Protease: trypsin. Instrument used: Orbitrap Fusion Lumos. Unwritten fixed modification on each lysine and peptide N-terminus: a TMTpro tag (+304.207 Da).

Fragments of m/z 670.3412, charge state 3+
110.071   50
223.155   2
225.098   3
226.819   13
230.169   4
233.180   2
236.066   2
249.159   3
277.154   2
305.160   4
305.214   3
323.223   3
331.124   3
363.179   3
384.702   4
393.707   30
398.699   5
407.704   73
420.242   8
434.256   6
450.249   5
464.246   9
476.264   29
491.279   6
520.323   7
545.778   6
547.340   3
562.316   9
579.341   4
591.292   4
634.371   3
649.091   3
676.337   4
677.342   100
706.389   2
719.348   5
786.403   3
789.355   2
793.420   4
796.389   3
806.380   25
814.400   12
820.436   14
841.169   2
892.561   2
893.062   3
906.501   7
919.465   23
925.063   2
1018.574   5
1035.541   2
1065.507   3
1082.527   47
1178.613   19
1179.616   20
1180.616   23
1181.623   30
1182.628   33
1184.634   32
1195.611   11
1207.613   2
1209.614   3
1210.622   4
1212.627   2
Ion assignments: 110.07 = immonium H, 249.16 = int. IY-CO, 277.15 = int. IY, 305.21 = whole tag, 331.12 = int. SQD, 363.18 = y_3, 398.70 = b_5-H2O(2+), 407.70 = b_5(2+), 420.24 = b_1, 464.25 = b_6(2+), 476.26 = y_4, 491.28 = b_2, 545.78 = b_7(2+), 562.32 = b_3, 591.29 = y_5, 677.34 = b_4, 719.35 = y_6, 786.40 = a_5, 789.36 = y_7-NH3, 796.39 = b_5-H2O, 806.38 = y_7, 814.40 = b_5, 919.47 = y_8, 1065.51 = y_9-NH3, 1082.53 = y_9, 1195.61 = y_10
Interpretation: DAADHIYLSQDLGMR
Estimated confidence: 99%
PTMs: only the fixed ones
Chemical formula: C80[13C]7H138N22[15N]2O28S
Calculated mass: 2008.0009 Da
Probably mixed in: ELSGEVVFR, charge 2, m/z 670.38; its peaks: 520.32 = y_4, 547.34 = b_2, 634.37 = b_3, 706.39 = y_6, 793.42 = y_7, 820.44 = b_5, 906.50 = y_8, 1018.57 = b_7